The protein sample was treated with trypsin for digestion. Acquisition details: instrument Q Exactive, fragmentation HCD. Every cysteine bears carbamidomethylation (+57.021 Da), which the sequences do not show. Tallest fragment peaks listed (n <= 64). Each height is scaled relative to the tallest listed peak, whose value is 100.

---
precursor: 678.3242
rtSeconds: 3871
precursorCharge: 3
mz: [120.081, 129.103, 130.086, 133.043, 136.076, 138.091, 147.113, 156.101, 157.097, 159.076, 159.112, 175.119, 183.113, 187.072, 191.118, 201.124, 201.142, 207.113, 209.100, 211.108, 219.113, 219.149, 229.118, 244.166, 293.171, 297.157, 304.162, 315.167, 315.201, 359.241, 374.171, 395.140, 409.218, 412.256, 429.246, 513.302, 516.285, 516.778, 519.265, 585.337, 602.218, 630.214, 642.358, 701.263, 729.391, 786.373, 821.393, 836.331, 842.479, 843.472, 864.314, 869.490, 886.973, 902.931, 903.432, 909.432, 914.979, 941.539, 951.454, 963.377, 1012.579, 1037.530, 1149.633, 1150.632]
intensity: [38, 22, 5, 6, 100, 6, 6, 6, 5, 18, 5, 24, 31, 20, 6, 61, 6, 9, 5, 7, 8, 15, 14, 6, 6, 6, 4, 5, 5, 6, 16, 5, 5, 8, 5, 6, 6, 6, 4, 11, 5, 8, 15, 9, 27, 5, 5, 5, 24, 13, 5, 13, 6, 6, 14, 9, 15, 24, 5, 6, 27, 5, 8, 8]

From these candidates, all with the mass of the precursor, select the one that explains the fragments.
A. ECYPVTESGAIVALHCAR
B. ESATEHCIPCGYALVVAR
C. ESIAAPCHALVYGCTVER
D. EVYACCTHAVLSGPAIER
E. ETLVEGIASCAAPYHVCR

D fits best.

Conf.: 0.99
Fragment annotation: 133.043 is Imm-C(cam); 136.076 is Imm-Y; 175.119 is y1; 201.124 is a2; 211.108 is b2-H2O; 229.118 is b2; 293.171 is y5^2; 304.162 is y2; 374.171 is b3-H2O; 395.140 is int(YAC); 409.218 is int(THAV); 585.337 is y5; 642.358 is y6; 729.391 is y7; 821.393 is y15^2; 842.479 is y8; 902.931 is y16^2; 941.539 is y9; 1012.579 is y10; 1149.633 is y11; 1150.632 is y11 13C